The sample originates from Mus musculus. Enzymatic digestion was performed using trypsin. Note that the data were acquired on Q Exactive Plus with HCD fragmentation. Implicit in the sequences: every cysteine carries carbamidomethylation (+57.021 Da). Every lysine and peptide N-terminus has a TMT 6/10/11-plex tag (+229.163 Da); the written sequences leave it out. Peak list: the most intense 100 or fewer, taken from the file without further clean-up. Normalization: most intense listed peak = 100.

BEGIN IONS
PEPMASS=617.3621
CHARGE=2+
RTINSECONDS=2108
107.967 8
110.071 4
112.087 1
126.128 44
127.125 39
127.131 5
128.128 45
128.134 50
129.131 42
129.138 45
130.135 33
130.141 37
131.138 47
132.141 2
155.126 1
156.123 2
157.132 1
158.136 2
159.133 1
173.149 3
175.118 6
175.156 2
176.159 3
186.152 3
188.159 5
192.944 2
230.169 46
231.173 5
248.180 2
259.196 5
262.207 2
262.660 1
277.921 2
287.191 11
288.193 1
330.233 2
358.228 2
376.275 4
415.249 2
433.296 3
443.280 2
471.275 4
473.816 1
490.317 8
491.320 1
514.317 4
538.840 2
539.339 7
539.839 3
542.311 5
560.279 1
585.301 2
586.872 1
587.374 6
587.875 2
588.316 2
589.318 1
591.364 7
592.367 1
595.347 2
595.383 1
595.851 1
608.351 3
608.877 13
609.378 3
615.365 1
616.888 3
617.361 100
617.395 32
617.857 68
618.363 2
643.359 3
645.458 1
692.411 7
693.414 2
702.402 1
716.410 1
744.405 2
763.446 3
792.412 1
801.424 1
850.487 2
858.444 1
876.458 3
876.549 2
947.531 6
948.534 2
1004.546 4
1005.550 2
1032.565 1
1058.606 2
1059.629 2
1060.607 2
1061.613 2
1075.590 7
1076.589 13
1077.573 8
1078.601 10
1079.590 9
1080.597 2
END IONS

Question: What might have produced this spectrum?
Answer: GPSATTGGK [99%]

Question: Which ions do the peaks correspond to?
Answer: 376.275 -> y1; 433.296 -> y2; 490.317 -> y3; 591.364 -> y4; 692.411 -> y5; 763.446 -> y6; 850.487 -> y7; 947.531 -> y8; 287.191 -> b1; 471.275 -> b3; 542.311 -> b4; 643.359 -> b5; 744.405 -> b6; 801.424 -> b7; 858.444 -> b8; 259.196 -> a1; 443.280 -> a3; 514.317 -> a4; 615.365 -> a5; 716.410 -> a6; 608.351 -> precursor-18^2+; 617.361 -> precursor^2+; 230.169 -> tag ion; 126.128 -> reporter ion; 127.125 -> reporter ion; 127.131 -> reporter ion; 128.128 -> reporter ion; 128.134 -> reporter ion; 129.131 -> reporter ion; 129.138 -> reporter ion; 130.135 -> reporter ion; 130.141 -> reporter ion; 131.138 -> reporter ion; 132.141 -> reporter ion M+1; 231.173 -> tag ion M+1; 288.193 -> b1 M+1; 491.320 -> y3 M+1; 592.367 -> y4 M+1; 693.414 -> y5 M+1; 948.534 -> y8 M+1

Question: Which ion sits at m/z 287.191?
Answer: m/z 287.191, ion b1, the first residue (G), charge 1+.